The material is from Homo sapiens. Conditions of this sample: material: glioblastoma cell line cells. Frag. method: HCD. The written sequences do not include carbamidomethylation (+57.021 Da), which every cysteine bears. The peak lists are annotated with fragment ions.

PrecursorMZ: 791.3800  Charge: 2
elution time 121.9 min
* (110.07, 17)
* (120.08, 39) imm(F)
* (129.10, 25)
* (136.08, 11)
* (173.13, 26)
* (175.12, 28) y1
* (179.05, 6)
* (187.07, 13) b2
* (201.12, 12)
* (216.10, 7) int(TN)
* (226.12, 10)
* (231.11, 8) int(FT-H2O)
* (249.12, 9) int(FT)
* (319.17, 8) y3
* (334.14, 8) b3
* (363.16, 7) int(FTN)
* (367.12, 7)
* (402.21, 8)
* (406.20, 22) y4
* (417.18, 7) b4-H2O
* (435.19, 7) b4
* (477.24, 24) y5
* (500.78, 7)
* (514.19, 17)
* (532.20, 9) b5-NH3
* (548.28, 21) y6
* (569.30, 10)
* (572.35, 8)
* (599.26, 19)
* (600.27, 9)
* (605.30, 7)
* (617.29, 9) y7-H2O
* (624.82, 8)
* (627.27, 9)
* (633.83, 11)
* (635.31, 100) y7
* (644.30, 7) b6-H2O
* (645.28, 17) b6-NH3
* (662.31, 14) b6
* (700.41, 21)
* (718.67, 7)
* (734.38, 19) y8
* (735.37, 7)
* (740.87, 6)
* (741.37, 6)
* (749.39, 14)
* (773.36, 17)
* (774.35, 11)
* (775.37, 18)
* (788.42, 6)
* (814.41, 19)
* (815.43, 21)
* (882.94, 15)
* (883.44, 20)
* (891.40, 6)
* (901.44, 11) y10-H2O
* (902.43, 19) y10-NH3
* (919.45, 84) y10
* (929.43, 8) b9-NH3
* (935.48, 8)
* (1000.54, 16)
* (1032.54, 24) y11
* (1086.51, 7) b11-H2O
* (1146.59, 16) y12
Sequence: GEFTNLQGVSAASSGR selected as M+1
Est. probability: 90%
Elemental formula: C65H105N21O25 | From protein: Tripartite motif-containing protein 3 (TRIM3, O75382) | Residues: 484-499